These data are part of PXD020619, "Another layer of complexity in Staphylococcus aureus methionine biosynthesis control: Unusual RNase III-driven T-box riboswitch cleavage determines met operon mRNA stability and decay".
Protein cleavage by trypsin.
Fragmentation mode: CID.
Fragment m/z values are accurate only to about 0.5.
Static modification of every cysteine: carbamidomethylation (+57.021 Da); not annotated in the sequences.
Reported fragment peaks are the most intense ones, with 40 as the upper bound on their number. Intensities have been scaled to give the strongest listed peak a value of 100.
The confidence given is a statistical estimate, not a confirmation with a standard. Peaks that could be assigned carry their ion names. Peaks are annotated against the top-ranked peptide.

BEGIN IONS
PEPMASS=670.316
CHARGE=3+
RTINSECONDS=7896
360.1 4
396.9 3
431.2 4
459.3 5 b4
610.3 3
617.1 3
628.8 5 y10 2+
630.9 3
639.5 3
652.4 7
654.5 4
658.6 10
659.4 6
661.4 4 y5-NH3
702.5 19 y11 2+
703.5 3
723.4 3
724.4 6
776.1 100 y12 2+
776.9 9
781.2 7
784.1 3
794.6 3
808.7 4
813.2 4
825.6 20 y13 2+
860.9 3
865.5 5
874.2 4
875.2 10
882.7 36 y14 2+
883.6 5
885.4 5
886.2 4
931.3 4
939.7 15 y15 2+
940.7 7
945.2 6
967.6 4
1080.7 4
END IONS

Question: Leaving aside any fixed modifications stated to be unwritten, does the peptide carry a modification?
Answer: Modifications to report: none.

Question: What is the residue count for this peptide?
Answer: 16 residues in total.

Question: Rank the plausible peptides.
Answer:
  MNNVFFNSDFDSIFRR: very high

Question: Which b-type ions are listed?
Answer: b4.

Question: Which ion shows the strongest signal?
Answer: m/z 776.1 is due to y12 2+, that is, the last 12 residues (FFNSDFDSIFRR), charge 2+.